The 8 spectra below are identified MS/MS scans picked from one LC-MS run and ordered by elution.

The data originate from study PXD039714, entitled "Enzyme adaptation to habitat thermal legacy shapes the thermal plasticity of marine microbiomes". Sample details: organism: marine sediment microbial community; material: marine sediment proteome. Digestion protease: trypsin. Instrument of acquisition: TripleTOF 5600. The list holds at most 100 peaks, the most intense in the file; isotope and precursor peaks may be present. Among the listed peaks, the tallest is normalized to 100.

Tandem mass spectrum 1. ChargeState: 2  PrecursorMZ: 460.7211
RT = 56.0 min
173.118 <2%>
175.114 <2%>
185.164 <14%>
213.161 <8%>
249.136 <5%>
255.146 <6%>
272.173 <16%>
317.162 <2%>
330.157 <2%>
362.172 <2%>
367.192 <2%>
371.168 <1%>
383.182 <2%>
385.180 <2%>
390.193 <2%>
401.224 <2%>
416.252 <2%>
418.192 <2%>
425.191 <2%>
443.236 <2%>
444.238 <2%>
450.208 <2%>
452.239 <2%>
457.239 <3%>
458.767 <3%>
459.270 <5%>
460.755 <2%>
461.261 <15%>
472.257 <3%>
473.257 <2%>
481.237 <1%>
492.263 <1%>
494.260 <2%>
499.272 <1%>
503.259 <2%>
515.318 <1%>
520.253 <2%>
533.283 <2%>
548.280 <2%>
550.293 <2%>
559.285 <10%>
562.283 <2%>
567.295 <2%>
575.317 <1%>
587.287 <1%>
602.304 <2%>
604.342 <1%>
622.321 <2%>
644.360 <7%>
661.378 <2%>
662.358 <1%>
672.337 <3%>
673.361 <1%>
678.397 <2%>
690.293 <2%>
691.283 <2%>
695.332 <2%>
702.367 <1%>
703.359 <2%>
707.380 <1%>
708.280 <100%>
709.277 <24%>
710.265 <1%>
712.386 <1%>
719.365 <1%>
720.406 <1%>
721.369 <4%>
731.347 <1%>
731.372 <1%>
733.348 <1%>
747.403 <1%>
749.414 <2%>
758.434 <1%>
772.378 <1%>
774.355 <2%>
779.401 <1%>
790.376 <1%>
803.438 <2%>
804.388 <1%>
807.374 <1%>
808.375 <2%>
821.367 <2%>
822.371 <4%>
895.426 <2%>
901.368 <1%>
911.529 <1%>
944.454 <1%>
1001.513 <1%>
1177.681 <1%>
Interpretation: VIC[+45.9877]SAEPR [90%]
Fragment annotation:
185.164 a2
213.161 b2
255.146 y2-NH3
272.173 y2
472.257 y4
473.257 y4 M+1
559.285 y5
708.280 y6
709.277 y6 M+1
821.367 y7

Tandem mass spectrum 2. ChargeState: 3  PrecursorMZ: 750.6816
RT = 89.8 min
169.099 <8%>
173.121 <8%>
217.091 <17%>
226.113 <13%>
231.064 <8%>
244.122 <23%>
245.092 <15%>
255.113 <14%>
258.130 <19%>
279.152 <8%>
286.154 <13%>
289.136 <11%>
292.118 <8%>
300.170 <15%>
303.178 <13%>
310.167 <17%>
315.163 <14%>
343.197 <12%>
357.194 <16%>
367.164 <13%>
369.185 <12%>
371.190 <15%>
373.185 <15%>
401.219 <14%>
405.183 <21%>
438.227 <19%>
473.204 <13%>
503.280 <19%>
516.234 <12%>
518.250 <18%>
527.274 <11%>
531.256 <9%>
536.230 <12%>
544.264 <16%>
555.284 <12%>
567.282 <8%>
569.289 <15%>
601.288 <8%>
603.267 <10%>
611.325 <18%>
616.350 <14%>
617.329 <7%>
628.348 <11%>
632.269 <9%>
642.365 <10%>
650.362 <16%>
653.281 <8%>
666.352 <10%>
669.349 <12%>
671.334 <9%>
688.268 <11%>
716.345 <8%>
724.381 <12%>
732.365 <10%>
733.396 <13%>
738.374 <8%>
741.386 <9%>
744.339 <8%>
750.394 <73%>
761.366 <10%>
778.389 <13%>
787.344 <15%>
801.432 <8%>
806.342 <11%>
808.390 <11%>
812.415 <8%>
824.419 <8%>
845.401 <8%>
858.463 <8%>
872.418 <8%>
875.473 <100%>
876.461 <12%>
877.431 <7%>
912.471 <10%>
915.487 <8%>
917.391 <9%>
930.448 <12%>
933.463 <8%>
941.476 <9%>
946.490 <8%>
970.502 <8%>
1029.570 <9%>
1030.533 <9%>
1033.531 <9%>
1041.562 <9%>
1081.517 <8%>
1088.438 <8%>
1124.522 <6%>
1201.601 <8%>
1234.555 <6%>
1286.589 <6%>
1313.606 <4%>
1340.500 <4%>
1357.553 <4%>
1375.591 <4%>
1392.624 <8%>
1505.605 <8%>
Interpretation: TDQQNTVADDESAPQFSLQR [90%]
Mods: none | Mass error: +1.5 ppm
Fragment annotation:
286.154 y2-NH3
303.178 y2
473.204 b4
650.362 y5
787.344 b7
858.463 y7-NH3
875.473 y7
946.490 y8
1033.531 y9
1088.438 b10
1357.553 b13-H2O
1375.591 y12-NH3
1392.624 y12

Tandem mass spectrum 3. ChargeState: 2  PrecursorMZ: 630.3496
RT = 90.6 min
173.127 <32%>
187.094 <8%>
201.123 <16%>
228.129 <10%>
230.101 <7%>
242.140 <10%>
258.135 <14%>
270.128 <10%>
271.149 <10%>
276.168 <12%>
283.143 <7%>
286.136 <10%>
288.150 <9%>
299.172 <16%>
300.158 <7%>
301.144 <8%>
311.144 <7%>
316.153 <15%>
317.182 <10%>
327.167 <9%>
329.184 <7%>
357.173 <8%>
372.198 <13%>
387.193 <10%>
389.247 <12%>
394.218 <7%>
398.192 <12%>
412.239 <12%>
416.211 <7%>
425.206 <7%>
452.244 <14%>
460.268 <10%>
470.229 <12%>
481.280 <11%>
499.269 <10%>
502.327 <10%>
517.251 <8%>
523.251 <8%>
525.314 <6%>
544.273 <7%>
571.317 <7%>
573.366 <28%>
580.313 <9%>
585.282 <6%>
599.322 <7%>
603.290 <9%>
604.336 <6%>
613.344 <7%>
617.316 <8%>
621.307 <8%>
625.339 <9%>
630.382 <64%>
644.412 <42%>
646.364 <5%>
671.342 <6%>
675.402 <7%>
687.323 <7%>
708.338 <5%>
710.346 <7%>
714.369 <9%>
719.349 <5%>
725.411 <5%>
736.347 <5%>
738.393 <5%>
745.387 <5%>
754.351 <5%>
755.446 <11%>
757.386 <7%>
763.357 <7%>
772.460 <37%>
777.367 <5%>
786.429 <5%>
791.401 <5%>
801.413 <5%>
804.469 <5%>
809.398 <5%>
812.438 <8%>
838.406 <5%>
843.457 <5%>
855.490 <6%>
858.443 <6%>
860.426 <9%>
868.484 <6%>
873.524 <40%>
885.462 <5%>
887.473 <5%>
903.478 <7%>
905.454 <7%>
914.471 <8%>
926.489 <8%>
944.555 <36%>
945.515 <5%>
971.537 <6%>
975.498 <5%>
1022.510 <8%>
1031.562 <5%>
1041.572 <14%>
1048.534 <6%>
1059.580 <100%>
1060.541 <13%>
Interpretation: SIDATQAALLTR [99%]
Mods: none | Mass error: -2.8 ppm
Fragment annotation:
173.127 a2
201.123 b2
276.168 y2
288.150 a3
300.158 int. IDA
316.153 b3
387.193 b4
389.247 y3
470.229 b5-H2O
502.327 y4
573.366 y5
644.412 y6
687.323 b7
755.446 y7-NH3
772.460 y7
855.490 y8-H2O
873.524 y8
944.555 y9
1041.572 y10-H2O
1059.580 y10

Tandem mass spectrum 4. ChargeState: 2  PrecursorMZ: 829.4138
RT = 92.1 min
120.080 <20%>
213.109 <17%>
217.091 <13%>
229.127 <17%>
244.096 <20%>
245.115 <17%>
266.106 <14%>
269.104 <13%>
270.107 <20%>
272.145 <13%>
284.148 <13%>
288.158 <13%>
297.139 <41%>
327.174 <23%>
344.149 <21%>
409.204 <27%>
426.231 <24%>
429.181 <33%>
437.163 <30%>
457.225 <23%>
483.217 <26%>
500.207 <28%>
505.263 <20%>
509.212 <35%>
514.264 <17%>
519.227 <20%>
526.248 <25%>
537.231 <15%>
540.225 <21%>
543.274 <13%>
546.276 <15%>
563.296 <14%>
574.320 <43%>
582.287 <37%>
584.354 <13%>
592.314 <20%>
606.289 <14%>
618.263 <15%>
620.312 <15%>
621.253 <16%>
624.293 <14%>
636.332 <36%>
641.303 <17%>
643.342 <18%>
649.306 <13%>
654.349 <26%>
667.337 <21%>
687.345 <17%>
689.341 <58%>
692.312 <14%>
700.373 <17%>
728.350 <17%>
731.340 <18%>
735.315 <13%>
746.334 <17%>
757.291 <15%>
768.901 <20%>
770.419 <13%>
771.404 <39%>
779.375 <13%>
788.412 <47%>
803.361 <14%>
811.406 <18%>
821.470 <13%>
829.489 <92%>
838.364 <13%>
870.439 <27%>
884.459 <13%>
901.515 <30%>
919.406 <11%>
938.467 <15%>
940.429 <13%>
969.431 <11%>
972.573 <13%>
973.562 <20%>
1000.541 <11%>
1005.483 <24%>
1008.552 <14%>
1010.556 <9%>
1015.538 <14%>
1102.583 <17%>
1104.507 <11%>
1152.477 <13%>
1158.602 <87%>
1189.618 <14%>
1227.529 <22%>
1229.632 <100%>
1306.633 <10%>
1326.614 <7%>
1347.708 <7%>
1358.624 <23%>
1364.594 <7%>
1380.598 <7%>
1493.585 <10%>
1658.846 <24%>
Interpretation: GGANEAGEALVDSQALR [90%]
Mods: none | Mass error: +3.8 ppm
Fragment annotation:
429.181 b5
500.207 b6
574.320 y5
689.341 y6
728.350 y14-NH3^2+
757.291 b9
770.419 y7-H2O
771.404 y7-NH3
788.412 y7
884.459 y8-NH3
901.515 y8
1158.602 y11
1229.632 y12

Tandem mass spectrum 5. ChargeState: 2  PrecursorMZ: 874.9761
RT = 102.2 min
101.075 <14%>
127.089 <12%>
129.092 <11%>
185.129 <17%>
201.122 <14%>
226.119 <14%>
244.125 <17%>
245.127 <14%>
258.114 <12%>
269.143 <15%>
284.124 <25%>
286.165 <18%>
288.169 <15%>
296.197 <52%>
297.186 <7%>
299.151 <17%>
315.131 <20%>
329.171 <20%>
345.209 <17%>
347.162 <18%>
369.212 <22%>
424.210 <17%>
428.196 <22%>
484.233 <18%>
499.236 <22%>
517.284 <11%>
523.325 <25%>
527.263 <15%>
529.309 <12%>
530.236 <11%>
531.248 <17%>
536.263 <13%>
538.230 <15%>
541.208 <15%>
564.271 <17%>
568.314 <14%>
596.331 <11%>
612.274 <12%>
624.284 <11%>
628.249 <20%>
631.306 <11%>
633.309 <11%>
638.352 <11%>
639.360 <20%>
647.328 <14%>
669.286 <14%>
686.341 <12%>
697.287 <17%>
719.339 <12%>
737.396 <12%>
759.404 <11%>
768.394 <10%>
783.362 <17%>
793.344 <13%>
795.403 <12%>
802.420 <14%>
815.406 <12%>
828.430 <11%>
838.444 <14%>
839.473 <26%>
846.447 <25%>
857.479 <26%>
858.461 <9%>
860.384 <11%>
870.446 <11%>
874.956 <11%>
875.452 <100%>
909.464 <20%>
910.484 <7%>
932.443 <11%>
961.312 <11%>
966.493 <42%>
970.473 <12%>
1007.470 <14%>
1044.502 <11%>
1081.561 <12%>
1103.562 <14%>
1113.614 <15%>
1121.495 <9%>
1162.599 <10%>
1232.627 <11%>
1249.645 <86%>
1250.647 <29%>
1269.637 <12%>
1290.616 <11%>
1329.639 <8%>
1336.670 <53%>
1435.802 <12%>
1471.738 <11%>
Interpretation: VTIVSPADGATVDKTFK [90%]
Mods: none | Mass error: +1.2 ppm
Fragment annotation:
201.122 b2
296.197 b3-H2O
523.325 y4
638.352 y5
1081.561 y10
1232.627 y12-NH3
1249.645 y12
1250.647 y12 M+1
1336.670 y13

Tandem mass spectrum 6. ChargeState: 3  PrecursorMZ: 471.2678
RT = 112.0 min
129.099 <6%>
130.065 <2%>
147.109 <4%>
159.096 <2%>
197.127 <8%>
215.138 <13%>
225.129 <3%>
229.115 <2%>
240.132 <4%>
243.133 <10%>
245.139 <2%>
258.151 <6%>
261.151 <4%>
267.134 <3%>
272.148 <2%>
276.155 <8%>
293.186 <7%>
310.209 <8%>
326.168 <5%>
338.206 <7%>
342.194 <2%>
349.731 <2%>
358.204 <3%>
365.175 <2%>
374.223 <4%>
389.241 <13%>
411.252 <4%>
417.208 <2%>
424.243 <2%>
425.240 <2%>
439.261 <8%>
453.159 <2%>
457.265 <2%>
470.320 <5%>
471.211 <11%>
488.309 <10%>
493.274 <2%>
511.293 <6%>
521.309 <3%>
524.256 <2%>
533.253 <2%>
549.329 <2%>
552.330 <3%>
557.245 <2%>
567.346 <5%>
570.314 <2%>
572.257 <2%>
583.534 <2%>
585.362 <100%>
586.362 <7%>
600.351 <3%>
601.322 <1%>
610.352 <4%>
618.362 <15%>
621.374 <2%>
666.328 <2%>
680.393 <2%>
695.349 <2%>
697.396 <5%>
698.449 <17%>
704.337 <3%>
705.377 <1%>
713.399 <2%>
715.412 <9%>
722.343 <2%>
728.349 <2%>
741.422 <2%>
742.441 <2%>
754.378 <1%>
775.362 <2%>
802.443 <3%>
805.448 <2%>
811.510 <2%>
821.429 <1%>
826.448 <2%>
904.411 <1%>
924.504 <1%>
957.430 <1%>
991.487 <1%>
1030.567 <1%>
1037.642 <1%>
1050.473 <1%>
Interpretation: GKPVEVSPPFLGGK [90%]
Mods: none | Mass error: -3.9 ppm
Fragment annotation:
261.151 y3
358.204 y7^2+
493.274 b5-H2O
511.293 b5
521.309 y5
601.322 y6-NH3
610.352 b6
618.362 y6
697.396 b7
715.412 y7
802.443 y8
1030.567 y10

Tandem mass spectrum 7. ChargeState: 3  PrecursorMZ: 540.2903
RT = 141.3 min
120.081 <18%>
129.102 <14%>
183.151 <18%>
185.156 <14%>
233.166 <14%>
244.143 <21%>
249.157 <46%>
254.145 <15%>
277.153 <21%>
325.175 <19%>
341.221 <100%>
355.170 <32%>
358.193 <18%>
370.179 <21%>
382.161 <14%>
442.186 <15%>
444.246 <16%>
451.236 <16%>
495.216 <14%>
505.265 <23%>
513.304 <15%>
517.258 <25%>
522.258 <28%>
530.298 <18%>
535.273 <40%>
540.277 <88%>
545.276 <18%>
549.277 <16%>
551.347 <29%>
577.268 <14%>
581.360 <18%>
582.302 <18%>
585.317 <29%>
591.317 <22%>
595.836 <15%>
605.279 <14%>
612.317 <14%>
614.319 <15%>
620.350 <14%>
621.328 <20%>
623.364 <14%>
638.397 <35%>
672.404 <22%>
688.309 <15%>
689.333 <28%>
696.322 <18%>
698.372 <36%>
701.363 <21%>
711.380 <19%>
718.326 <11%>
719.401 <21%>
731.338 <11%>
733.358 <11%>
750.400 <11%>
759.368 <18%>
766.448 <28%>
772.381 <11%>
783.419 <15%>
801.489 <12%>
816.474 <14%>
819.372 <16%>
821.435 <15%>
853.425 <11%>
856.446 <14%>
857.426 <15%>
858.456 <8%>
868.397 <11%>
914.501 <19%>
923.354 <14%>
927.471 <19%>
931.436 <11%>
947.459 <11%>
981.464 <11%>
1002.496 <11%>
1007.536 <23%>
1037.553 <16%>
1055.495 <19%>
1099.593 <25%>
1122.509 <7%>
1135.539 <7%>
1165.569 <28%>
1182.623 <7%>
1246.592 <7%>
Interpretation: IYDKWFQSPIPPK [99%]
Mods: none | Mass error: -4.0 ppm
Fragment annotation:
120.081 imm F
129.102 y1-H2O
249.157 a2
277.153 b2
341.221 y3
551.347 y5
638.397 y6
689.333 b5-NH3
766.448 y7
853.425 b6
981.464 b7
1099.593 y9
1165.569 b9

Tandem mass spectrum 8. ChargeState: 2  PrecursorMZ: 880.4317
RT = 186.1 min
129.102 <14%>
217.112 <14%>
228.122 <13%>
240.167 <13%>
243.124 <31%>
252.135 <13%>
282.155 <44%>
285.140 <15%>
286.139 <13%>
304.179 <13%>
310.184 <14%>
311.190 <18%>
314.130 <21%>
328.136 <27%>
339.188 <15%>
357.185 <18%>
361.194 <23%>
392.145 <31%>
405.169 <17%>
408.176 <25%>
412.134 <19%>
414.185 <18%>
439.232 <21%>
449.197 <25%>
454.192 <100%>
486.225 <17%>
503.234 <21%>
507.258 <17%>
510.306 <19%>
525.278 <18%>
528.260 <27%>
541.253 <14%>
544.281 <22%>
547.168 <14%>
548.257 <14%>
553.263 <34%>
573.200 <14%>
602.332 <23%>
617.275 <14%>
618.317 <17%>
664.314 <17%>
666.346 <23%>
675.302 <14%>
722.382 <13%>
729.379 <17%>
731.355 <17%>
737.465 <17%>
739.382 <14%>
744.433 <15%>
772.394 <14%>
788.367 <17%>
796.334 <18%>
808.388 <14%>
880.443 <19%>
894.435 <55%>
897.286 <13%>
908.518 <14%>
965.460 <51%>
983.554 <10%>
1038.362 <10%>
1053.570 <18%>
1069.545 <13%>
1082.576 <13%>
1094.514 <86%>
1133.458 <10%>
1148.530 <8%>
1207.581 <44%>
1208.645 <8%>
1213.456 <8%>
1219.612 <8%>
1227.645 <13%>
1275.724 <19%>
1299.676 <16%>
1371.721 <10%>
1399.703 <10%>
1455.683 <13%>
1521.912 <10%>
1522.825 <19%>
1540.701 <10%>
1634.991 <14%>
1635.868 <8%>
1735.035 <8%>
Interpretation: [-17.0265]-QGLGDVIEAYEEVAQR [90%]
Mods: cyclisation to pyroglutamate on the N-terminus | Mass error: +3.6 ppm
Fragment annotation:
286.139 int. LGD
357.185 y3-NH3
454.192 b5
553.263 b6
602.332 y5
666.346 b7
731.355 y6
894.435 y7
965.460 y8
1094.514 y9
1207.581 y10